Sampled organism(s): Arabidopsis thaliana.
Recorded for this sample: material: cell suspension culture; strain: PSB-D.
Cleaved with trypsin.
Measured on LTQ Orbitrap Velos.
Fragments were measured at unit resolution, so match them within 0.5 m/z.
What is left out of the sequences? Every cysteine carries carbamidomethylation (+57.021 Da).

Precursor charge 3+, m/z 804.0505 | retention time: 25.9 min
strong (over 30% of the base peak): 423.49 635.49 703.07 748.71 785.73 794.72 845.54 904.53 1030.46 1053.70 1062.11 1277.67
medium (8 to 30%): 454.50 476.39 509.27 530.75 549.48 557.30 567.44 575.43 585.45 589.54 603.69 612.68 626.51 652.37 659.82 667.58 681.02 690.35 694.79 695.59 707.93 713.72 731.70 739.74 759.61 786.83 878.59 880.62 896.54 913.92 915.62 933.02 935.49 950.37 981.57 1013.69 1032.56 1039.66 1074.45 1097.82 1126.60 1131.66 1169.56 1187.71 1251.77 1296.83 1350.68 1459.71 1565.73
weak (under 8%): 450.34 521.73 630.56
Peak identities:
y(3)	450.34
y(5)	635.49
y(7)	845.54
y(7)^2	423.49
y(11)^2	612.68
y(16)^2	913.92
y(18)^2	1013.69
y(19)^2	1062.11
y(20)^2	1097.82
b(6)	585.45
b(10)	1074.45
b(11)	1187.71
b(12)	1350.68
b(15)	1565.73
b(6)-H2O	567.44
b(9)-H2O	896.54
y(6) or y(13)^2	748.71
Best candidate: ESAPSLDTICLYGGTPIGQQM[Oxidation]R
Certainty: 99%
Mods: oxidation on M21 | Formula: C101H164N28O36S2 | Calculated mass: 2409.1304 Da | Explained intensity: 29% | Backbone bonds with an ion: 10 of 21 | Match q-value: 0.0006 | Order taken from the database: E1-S2, S5-L6, D7-C10, G13-T15, P16-I17, G18-Q19, Q20-R22